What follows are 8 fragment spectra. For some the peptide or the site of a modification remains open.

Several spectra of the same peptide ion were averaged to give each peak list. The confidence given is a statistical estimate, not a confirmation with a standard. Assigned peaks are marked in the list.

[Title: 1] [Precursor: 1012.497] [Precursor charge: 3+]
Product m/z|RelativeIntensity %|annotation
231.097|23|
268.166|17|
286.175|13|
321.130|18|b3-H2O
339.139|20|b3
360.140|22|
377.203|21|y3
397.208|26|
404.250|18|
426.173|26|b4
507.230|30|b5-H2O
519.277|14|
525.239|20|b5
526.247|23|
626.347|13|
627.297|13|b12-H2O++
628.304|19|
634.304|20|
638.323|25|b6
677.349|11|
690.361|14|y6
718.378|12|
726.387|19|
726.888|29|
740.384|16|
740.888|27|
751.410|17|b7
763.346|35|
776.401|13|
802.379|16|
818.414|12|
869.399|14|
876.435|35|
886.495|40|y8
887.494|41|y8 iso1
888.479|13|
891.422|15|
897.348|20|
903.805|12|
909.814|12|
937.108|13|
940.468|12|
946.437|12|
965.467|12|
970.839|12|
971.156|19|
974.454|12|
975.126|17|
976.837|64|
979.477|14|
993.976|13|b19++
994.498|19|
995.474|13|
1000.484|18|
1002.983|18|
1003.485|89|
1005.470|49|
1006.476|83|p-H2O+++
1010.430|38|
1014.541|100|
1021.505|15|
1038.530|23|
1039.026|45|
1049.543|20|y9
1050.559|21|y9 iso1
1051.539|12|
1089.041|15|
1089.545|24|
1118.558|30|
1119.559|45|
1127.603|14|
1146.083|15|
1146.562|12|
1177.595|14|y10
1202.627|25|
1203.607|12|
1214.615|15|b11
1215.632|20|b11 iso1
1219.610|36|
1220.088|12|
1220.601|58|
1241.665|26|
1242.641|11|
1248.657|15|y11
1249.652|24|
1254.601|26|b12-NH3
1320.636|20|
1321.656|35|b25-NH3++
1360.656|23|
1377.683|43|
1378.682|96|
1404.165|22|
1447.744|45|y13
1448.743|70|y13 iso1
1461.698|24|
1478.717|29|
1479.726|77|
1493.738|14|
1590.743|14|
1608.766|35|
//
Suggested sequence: NSHSVIITPGY[Nitro]GM[Oxidation]AVAQAQYPVAEITEK - fairly confident
Chemical formula: C132H207N35O45S

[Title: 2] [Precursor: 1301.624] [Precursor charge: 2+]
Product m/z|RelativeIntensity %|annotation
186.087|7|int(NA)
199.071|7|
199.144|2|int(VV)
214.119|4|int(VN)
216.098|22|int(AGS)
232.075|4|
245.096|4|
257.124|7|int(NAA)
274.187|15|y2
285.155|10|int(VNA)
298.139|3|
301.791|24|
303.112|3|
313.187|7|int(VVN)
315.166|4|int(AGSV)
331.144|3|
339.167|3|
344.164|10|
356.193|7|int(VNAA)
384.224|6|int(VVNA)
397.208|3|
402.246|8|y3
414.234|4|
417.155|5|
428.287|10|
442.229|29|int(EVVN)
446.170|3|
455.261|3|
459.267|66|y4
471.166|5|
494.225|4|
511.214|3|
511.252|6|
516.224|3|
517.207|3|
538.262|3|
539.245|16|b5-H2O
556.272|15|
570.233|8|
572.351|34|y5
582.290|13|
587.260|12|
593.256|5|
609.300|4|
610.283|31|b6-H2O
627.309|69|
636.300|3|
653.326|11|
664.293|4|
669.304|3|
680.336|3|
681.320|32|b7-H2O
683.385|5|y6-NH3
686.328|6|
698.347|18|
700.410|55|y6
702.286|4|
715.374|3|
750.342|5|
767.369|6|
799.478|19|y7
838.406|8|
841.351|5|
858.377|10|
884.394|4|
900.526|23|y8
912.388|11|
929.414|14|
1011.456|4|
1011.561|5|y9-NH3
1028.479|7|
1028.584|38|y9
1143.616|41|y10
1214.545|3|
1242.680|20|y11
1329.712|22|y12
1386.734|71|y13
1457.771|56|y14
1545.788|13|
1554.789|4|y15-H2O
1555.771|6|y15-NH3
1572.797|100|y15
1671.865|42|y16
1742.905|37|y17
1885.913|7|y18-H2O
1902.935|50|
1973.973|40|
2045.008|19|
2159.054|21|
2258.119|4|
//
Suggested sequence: [Carboxymethyl]-GEVVNAAC[Carboxymethyl]AVDAGSVDQTVQLGQVR - confident
Chemical formula: C106H176N32O42S

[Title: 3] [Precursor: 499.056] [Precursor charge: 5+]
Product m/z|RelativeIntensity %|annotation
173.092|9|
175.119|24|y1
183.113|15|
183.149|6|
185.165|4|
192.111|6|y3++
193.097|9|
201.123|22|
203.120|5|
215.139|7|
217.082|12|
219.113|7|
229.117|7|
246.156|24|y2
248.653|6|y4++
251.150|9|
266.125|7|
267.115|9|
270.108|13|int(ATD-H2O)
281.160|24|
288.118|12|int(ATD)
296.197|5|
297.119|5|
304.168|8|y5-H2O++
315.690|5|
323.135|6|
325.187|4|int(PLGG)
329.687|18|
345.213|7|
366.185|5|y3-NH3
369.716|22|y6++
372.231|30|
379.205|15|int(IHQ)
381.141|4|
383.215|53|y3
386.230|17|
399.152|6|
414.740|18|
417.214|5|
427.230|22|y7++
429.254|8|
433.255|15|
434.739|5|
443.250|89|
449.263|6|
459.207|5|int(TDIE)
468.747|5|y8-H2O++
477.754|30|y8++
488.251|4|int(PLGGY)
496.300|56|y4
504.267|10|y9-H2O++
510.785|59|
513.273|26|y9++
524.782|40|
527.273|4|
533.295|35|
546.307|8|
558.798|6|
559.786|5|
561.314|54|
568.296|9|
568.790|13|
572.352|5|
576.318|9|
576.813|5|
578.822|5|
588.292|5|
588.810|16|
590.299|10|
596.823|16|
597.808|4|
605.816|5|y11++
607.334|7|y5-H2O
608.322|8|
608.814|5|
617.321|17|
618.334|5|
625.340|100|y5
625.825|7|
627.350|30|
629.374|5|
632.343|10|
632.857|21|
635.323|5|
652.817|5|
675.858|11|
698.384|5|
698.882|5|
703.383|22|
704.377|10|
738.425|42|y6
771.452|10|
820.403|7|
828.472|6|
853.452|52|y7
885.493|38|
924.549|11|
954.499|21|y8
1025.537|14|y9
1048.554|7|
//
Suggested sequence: [Carbamidomethyl]-VMIHQPLGGYQGQATDIEIHAR - tentative; VMIH[Carbamidomethyl]QPLGGYQGQATDIEIHAR - doubtful; VM[Carbamidomethyl]IHQPLGGYQGQATDIEIHAR - doubtful
The doubt is over which residue is modified.

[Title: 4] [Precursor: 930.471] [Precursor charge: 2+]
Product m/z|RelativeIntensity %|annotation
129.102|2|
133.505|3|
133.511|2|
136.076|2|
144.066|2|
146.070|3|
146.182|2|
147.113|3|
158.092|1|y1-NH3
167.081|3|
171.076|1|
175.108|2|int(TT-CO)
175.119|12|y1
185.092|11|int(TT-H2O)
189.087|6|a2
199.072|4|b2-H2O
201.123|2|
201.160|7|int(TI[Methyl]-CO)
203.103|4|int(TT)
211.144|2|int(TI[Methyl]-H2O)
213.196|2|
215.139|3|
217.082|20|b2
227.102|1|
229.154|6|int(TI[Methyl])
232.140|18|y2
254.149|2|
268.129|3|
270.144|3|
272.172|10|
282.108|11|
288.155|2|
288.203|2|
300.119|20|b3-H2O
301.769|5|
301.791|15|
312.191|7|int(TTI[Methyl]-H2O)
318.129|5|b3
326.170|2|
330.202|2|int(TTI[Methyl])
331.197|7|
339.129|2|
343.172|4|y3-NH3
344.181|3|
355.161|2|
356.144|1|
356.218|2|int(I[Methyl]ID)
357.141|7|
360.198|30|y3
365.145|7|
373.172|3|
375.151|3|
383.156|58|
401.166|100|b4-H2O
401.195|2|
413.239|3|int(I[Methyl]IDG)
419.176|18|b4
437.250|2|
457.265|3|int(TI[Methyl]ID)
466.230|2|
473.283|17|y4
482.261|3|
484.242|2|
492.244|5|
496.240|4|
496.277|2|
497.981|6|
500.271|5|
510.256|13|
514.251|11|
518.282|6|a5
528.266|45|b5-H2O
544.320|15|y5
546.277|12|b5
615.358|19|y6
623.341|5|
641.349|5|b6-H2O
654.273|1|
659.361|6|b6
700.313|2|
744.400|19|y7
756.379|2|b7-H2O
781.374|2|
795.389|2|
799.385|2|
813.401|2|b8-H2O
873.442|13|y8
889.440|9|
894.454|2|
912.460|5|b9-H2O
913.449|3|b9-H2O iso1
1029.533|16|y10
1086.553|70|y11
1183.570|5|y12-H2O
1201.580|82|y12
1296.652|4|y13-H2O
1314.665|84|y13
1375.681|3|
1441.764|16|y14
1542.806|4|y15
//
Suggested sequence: DTTTI[Methyl]IDGVGEEAAIQGR - confident
Chemical formula: C77H130N22O31

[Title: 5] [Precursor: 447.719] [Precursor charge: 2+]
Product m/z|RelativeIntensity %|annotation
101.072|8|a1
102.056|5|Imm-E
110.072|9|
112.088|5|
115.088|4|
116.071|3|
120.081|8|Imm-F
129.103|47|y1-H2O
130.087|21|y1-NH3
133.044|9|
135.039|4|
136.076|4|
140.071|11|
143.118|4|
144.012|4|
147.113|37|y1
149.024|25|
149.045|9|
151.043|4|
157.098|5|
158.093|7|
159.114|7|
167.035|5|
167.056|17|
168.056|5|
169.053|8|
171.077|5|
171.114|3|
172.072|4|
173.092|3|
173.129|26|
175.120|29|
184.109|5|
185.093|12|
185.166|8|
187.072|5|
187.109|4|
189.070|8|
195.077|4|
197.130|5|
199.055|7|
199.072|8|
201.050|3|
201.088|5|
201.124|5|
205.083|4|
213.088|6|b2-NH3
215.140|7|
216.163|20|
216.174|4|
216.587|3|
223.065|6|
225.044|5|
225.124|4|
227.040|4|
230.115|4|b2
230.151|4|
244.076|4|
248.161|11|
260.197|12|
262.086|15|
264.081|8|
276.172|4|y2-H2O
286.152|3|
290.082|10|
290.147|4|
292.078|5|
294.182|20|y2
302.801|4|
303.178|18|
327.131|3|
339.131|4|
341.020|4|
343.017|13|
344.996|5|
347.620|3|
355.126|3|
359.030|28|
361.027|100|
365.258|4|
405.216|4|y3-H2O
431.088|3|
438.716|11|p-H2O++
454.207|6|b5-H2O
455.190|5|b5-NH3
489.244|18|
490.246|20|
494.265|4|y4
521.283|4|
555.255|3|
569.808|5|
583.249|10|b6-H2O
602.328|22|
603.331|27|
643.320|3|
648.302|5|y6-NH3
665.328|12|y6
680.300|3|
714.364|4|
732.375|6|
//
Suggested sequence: QTGNAEFK - confident
Chemical formula: C38H59N11O14

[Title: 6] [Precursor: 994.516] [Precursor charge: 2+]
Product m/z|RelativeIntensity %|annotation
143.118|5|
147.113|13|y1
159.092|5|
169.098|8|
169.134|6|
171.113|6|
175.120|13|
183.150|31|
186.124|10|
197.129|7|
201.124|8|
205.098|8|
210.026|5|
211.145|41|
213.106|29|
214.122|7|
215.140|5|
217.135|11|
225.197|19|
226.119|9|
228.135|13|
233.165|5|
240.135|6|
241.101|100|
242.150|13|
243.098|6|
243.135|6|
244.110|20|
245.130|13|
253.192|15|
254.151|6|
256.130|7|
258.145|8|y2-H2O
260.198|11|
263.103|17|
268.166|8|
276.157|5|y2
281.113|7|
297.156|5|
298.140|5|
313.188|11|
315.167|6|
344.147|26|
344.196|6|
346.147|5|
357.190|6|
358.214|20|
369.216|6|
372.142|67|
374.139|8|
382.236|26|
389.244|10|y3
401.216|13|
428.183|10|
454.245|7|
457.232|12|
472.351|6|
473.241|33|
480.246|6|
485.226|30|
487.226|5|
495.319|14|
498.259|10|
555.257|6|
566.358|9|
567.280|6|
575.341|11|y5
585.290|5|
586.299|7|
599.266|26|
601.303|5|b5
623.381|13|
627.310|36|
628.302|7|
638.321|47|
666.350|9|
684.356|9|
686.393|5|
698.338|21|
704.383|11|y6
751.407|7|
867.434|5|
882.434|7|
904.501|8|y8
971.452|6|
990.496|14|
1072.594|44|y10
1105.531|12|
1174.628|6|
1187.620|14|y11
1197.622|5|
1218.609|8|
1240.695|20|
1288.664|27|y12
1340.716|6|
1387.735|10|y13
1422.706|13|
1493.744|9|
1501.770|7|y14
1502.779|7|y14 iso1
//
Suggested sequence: [Propionyl]-GLM[Oxidation]LNVTDPASIESVLEK - fairly confident
Chemical formula: C86H146N20O31S

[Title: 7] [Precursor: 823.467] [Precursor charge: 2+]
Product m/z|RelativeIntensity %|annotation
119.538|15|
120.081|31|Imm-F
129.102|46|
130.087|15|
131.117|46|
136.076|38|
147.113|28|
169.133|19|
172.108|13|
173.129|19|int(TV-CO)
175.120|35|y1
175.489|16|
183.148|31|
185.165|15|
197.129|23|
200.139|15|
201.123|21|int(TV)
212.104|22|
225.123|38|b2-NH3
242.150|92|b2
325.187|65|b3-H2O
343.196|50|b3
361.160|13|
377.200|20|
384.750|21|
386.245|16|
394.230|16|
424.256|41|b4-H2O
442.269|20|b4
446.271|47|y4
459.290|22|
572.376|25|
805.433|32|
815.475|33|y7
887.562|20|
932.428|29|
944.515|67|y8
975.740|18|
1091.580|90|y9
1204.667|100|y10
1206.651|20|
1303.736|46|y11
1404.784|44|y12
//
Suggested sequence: LQTVLFQ[Deamidated]QQLGTLR - fairly confident
Chemical formula: C74H124N20O22

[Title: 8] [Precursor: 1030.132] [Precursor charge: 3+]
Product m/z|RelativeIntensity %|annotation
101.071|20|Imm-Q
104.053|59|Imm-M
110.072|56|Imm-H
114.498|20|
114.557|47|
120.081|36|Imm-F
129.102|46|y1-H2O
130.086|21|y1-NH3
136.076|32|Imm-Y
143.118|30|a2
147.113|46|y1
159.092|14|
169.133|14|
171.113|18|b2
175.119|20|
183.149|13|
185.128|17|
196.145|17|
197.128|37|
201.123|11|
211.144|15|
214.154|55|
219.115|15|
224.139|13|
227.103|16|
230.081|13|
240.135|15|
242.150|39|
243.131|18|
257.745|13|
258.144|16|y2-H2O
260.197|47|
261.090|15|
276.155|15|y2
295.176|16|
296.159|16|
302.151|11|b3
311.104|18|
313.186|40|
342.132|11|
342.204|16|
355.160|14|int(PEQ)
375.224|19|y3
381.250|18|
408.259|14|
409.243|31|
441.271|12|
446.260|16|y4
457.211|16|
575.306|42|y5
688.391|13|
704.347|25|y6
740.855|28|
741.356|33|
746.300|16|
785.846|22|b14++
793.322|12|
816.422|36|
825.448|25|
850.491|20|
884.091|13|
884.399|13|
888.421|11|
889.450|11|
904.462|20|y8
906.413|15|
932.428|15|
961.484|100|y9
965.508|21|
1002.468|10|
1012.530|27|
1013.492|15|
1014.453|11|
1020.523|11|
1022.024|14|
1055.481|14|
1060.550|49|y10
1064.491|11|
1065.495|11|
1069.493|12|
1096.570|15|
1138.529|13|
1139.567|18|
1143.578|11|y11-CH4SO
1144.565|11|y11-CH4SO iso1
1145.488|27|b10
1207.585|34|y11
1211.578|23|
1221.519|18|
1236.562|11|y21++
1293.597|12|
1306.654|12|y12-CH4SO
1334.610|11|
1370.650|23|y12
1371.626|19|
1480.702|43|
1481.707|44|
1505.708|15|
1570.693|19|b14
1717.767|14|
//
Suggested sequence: GIMEGEYDHLPEQAF[Deamidated]YM[Oxidation]VGSIEEAVEK - confident
Chemical formula: C136H202N30O48S2

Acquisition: Biological source: Escherichia coli. Peptide fragmentation: HCD.